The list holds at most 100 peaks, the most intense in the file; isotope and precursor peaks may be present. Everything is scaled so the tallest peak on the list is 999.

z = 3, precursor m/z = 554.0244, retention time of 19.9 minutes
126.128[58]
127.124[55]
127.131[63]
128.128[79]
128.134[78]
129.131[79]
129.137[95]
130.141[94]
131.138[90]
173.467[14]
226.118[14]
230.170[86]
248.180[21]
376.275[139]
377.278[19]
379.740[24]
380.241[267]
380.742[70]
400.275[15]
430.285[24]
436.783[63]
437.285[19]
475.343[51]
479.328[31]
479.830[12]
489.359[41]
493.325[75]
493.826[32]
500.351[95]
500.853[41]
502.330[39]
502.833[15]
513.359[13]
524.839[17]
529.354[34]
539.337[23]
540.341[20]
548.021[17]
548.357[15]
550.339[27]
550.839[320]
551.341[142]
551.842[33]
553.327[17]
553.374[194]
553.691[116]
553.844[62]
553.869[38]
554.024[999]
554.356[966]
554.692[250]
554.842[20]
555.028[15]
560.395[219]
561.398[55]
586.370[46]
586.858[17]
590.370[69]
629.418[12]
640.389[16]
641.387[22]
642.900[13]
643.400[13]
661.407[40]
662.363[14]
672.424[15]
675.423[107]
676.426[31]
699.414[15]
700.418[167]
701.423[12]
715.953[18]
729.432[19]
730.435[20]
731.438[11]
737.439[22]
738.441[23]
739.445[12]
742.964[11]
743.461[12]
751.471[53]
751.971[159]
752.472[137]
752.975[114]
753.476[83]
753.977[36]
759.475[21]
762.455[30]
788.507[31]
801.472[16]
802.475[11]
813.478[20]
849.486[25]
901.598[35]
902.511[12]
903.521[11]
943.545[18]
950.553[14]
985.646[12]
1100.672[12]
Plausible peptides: {"(tmt)-K(tmt)GDILN(deam)ALK(tmt)": 0.99}
Modified residues: a TMT 6/10/11-plex tag on the N-terminus, a TMT 6/10/11-plex tag on K1, deamidation on N6 and a TMT 6/10/11-plex tag on K9 | Molecular formula: C67[13C]12H137N14[15N]3O20 | Calculated monoisotopic mass: 1659.0539 Da | Mass error: -1.5 ppm | Explained intensity: 68% | Backbone bonds with an ion: 6 of 8 | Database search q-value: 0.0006 | Source protein: Glucanase (CTHT_0042000, G0SAE6) | Residues: 61-69 | Organism: Chaetomium thermophilum | Stretches of unproven order: K1-D3
Ions assigned: 126.128 reporter ion, 127.124 reporter ion, 127.131 reporter ion, 128.128 reporter ion, 128.134 reporter ion, 129.131 reporter ion, 129.137 reporter ion, 130.141 reporter ion, 131.138 reporter ion, 230.170 intact tag, 376.275 y1, 377.278 y1 13C, 380.241 b3++, 380.742 b3++ 13C, 436.783 b4++, 437.285 b4++ 13C, 489.359 y2, 493.325 b5++, 493.826 b5++ 13C, 548.021 precursor-H2O+++, 548.357 precursor-H2O+++ 13C, 550.839 b6++, 551.341 b6++ 13C, 551.842 b6++ 13C2, 554.024 precursor+++, 554.356 precursor+++ 13C, 554.692 precursor+++ 13C2, 555.028 precursor+++ 13C3, 560.395 y3, 561.398 y3 13C, 642.900 b8++, 643.400 b8++ 13C, 675.423 y4, 676.426 y4 13C, 759.475 b3, 788.507 y5, 901.598 y6, 985.646 b5, 1100.672 b6

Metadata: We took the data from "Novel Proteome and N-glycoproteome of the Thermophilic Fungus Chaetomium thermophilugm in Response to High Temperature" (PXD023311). organism=Thermochaetoides thermophila. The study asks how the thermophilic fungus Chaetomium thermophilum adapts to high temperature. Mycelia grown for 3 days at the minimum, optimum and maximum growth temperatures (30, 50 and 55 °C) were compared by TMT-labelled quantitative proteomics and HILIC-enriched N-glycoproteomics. Sample details: strain: CGMCC 3.17990; material: mycelium; medium: CCM medium; time: 3 days growth; temperature: 30, 50 and 55 °C mixed in one TMT set; fraction: 8. The digest was prepared with trypsin. For these measurements the instrument was Q Exactive Plus and fragmentation was done by HCD.